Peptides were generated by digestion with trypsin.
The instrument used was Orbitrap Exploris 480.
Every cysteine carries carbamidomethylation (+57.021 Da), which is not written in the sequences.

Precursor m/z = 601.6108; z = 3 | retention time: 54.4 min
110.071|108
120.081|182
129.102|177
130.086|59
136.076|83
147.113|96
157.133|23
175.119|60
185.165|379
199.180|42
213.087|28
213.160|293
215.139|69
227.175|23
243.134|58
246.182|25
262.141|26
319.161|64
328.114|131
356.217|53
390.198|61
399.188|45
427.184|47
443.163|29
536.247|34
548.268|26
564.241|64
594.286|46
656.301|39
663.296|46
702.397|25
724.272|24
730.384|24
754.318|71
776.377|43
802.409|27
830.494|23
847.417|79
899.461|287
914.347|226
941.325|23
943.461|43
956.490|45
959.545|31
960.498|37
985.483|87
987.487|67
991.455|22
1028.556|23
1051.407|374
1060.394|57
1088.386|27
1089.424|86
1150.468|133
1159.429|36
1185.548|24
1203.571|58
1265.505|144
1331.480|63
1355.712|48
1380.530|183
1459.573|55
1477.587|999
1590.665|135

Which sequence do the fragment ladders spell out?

A precursor at m/z 601.6108 with charge 3+ means a neutral mass of 1801.811 Da.

y ladder, read from the C-terminal end, beginning with water plus a proton (19.018):
y1 147.113: +128.095 = K
y2 262.141: +115.028 = D
y3 319.161: +57.020 = G
y4 390.198: +71.037 = A
y6 594.286: +204.088 = perhaps F + G (order unknown)
y7 754.318: +160.032 = C(+57.02)
y8 914.347: +160.029 = C(+57.02)
y9 1051.407: +137.060 = H
y10 1150.468: +99.061 = V
y11 1265.505: +115.037 = D
y12 1380.530: +115.025 = D
y13 1477.587: +97.057 = P
y14 1590.665: +113.078 = L/I
Subtract the last y ion from the whole peptide (MH+): 212.15 = perhaps L/I + V (order unknown)

Putting the steps together: {212.15}LPDDVHCC{204.088}AGDK. This is not a full sequence. Leu and Ile weigh the same, so both are written L.

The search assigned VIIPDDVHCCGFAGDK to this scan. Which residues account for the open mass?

VI accounts for the 212.15 gap (calc. 212.152).
GF accounts for the 204.088 gap (calc. 204.090).
Peptide mass: 1801.813 Da (calculated).

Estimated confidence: 0.99
Identified fragments: imm H at 110.071, imm F at 120.081, y1-H2O at 129.102, y1-NH3 at 130.086, y1 at 147.113, a2 at 185.165, II-CO internal at 199.180, PD internal at 213.087, b2 at 213.160, II internal at 227.175, y2 at 262.141, y3 at 319.161, PDD internal at 328.114, y4 at 390.198, PDDV internal at 427.184, PDDVH internal at 564.241, y6 at 594.286, PDDVHC internal at 724.272, y7 at 754.318, y8 at 914.347, y9 at 1051.407, y10 at 1150.468, y11 at 1265.505, y12 at 1380.530, y13-H2O at 1459.573, y13 at 1477.587, y14 at 1590.665